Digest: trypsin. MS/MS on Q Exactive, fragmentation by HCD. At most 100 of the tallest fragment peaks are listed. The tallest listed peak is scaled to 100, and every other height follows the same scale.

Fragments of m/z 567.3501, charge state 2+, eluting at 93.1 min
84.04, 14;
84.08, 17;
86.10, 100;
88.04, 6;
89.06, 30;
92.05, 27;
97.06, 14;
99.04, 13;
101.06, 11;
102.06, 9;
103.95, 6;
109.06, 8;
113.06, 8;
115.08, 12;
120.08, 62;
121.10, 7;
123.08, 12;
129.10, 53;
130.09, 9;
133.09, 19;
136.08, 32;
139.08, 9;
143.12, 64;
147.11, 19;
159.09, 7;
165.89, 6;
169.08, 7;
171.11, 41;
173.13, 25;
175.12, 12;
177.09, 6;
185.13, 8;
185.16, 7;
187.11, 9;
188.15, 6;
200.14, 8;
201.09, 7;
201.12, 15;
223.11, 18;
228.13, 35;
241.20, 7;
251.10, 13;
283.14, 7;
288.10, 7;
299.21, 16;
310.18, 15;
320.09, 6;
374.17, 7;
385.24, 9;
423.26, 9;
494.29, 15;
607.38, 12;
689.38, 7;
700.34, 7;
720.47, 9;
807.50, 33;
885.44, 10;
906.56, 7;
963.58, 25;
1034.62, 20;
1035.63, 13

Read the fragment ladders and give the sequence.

The 2+ precursor at m/z 567.3501 corresponds to a neutral mass of 1132.686 Da.

The y ladder begins at 19.018 (water plus a proton) and is read from the C-terminus:
y1 147.11: +128.09 = K
y2 310.18: +163.07 = Y
y3 423.26: +113.08 = L/I
y4 494.29: +71.03 = A
y5 607.38: +113.09 = L/I
y6 720.47: +113.09 = L/I
y7 807.50: +87.03 = S
y8 906.56: +99.06 = V
y9 963.58: +57.02 = G
y10 1034.62: +71.04 = A
What is left from the last y ion to MH+: 99.07 = V

b ladder (N-terminus first), start = proton (1.007):
b2 171.11: +170.10 = a gap (could be A + V, or G + L/I, in either order)
b3 228.13: +57.02 = G

The matched sequence, VAGVSLLALYK, has a theoretical mass of 1132.686 Da. Note that the steps do not separate L from I.

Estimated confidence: almost certain, 99%
Assignments: 147.11 = y1 +K, 310.18 = y2 +Y, 423.26 = y3 +L, 494.29 = y4 +A, 607.38 = y5 +L, 720.47 = y6 +L, 807.50 = y7 +S, 906.56 = y8 +V, 963.58 = y9 +G, 1034.62 = y10 +A, 171.11 = b2 +VA, 228.13 = b3 +G, 129.10 = y1-H2O, 130.09 = y1-NH3, 143.12 = a2, 200.14 = a3, 173.13 = internal SL-CO, 185.13 = internal LA, 187.11 = internal VS, 201.12 = internal SL, 385.24 = internal SLLA, 84.08 = imm(K-NH3), 86.10 = imm(L/I), 136.08 = imm(Y)